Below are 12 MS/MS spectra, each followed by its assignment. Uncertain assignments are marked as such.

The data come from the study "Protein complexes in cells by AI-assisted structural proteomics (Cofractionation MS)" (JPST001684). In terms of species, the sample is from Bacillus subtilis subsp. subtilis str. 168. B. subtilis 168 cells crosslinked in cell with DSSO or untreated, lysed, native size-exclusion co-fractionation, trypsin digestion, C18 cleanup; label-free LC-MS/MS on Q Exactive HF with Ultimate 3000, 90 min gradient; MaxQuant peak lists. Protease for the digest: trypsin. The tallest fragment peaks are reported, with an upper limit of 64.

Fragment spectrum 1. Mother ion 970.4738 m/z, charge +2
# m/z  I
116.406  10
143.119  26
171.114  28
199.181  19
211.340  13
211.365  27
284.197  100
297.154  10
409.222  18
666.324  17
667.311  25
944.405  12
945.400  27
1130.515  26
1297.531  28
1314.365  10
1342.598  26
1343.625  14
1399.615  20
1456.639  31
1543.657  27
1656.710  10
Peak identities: none made
Leading candidate: unknown

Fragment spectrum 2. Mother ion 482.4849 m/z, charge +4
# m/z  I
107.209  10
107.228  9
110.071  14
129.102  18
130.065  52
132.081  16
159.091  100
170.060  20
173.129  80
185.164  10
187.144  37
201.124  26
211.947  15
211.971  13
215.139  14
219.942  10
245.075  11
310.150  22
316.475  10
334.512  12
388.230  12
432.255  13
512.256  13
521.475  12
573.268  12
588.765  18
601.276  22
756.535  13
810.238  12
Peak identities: 512.256 (y4+), 601.276 (b4+), 129.102 (y1-H2O+), 310.150 (int TAH), 110.071 (imm. H), 159.091 (imm. W)
Leading candidate: WREEWDEIVTAHMPK
Match confidence: low
Alternative assignments: nothing close

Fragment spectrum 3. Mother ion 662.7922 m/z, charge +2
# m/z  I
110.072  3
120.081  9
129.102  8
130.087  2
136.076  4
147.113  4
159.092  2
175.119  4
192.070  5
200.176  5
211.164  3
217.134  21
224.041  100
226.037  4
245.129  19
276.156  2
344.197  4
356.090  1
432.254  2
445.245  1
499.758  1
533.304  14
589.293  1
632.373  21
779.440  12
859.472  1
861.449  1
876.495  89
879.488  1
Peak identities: none made
Leading candidate: not identified

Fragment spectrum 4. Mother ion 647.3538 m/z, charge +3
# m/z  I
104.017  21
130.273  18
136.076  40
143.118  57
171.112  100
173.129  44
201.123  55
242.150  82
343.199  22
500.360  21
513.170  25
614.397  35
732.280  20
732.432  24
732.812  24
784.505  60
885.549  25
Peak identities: none made
Leading candidate: no peptide assigned

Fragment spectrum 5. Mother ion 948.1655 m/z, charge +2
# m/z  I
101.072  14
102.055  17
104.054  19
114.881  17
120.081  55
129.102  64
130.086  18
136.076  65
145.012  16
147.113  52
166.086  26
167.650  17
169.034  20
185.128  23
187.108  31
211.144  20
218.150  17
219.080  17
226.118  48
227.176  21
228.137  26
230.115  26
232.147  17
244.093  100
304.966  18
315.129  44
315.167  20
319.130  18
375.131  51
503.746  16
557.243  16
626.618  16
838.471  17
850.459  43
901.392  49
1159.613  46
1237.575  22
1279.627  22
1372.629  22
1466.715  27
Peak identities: none made
Leading candidate: not identified

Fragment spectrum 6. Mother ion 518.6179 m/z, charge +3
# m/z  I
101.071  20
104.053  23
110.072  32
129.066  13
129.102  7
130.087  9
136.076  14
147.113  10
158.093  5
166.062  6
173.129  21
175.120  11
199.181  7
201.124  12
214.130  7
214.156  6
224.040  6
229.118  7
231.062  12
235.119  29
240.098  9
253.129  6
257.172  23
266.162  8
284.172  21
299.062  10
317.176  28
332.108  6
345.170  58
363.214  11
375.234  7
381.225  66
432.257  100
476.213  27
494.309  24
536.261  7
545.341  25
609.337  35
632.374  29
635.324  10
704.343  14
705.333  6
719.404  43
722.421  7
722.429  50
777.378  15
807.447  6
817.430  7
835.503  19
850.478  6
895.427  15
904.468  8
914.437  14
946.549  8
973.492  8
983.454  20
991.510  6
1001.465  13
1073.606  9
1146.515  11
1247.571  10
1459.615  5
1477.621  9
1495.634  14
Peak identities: 175.120 (y1+), 375.234 (y3+), 432.257 (y4+), 545.341 (y5+), 632.374 (y6+), 719.404 (y7+), 536.261 (b6+), 635.324 (b7+), 158.093 (y1-NH3+), 704.343 (b8-H2O+), 705.333 (b8-NH3+), 817.430 (b9-H2O+), 904.468 (b10-H2O+), 991.510 (b11-H2O+), 110.072 (imm. H)
Leading candidate: NGGGHIVSISSLGSIR
Match confidence: high
Alternative assignments: nothing close
Modifications: none | Molecular formula: C65H112N22O22 | Error: -0.2 ppm | Cleavages seen: 8 of 15 | Protein: Enoyl-[acyl-carrier-protein] reductase [NADPH] FabL (fabL, P71079)

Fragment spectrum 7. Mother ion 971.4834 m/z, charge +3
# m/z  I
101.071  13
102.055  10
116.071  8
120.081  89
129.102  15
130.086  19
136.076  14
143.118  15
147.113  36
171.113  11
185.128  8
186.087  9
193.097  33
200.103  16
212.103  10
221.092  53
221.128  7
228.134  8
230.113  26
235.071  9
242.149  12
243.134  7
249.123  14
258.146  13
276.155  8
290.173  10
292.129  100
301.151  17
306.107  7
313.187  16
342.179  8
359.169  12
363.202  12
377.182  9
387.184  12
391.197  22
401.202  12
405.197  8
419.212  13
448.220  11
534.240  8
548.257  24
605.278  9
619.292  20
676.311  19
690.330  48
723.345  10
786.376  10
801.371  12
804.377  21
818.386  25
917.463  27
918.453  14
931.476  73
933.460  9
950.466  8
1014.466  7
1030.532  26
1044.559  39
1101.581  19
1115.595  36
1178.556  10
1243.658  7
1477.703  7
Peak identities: none made
Leading candidate: not identified

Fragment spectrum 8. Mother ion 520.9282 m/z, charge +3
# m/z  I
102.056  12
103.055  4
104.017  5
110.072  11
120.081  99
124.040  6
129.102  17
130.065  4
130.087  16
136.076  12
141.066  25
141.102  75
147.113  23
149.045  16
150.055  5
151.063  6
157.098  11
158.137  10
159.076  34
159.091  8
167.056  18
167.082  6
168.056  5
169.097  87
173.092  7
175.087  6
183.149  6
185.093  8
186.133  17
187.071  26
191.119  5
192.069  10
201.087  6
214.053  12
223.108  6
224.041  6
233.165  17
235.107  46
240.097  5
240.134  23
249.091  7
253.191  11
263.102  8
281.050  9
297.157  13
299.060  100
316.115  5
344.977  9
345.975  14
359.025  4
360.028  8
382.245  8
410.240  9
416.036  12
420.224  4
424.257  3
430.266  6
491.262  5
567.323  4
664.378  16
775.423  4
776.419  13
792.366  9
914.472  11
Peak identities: 147.113 (y1+), 430.266 (y4+), 567.323 (y5+), 664.378 (y6+), 914.472 (y8+), 187.071 (b2+), 316.115 (b3+), 129.102 (y1-H2O+), 130.087 (y1-NH3+), 159.076 (a2+), 102.056 (imm. E), 110.072 (imm. H), 120.081 (imm. F), 136.076 (imm. Y)
Leading candidate: GEEAFISYPHSPVK
Match confidence: high
Alternative assignments: nothing close
Modifications: none | Molecular formula: C72H105N17O22 | Error: +0.5 ppm | Cleavages seen: 7 of 13 | Protein: Acetate kinase (ackA, P37877)

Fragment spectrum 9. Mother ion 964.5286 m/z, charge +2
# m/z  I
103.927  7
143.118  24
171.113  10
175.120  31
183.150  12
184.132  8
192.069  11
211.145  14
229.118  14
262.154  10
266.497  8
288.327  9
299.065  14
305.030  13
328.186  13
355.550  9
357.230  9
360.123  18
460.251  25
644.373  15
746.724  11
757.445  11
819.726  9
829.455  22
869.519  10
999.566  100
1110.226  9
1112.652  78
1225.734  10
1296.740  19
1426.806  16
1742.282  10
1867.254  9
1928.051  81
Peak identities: 999.566 (y8+), 1112.652 (y9+), 1225.734 (y10+), 460.251 (b4+), 1928.051 (precursor+)
Leading candidate: ALFQEGGLLYQSTLLFK
Match confidence: low
Alternative assignments: nothing close

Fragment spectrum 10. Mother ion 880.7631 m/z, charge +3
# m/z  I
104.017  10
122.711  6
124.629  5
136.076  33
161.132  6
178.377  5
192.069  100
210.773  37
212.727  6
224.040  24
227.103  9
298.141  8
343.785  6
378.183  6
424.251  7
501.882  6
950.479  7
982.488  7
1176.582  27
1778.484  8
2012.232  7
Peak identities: none made
Leading candidate: no confident match

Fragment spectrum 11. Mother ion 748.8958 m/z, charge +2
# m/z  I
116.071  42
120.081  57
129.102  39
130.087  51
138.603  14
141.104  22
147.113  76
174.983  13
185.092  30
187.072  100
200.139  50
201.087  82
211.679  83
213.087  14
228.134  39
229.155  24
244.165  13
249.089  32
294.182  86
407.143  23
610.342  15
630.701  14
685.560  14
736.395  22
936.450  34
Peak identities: none made
Leading candidate: none found

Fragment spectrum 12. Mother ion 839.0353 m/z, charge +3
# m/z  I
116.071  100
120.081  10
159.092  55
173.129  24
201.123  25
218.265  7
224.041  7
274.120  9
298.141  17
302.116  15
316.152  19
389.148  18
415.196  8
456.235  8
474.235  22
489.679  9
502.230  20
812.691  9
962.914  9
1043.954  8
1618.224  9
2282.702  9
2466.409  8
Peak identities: none made
Leading candidate: unassigned